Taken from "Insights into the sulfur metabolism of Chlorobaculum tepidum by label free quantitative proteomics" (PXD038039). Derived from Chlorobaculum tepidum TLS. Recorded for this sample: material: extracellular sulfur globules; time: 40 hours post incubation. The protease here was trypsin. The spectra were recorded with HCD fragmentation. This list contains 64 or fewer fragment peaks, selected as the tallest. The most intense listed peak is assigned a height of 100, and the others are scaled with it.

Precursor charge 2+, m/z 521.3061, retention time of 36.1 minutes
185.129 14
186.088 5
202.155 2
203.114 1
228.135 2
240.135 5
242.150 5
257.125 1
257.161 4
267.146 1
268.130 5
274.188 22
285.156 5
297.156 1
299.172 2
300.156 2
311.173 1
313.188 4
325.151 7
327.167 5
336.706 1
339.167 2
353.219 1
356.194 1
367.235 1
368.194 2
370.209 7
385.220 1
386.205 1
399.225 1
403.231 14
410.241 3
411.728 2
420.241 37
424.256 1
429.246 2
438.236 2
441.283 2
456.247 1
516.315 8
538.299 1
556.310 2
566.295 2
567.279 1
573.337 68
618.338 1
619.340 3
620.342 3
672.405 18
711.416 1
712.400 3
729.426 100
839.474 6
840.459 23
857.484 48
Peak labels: 729.426 y7 | 573.337 y5 | 857.484 y8 | 420.241 y8-H2O++ | 840.459 y8-NH3 | 274.188 y2 | 672.405 y6 | 185.129 b2 | 403.231 y3 | 516.315 y4 | 370.209 b4 | 839.474 y8-H2O | 186.088 int QG | 242.150 int LQ | 285.156 int QGV | 313.188 b3 | 257.161 y2-NH3 | 712.400 y7-NH3 | 300.156 int GLE | 556.310 y5-NH3 | 429.246 y8++ | 299.172 int LQG | 336.706 y6++ | 711.416 y7-H2O | 399.225 int VGLE | 385.220 y3-H2O | 386.205 y3-NH3
Potential peptides: {"ALQGVGLEVR": "near certain, 99%"}
Mods: none
Calculated monoisotopic mass: 1040.5978 Da
Precursor error: -0.2 ppm
Share of listed intensity explained: 87%
Organism: Chlorobaculum tepidum
Stretches of unproven order: A1-L2, V9-R10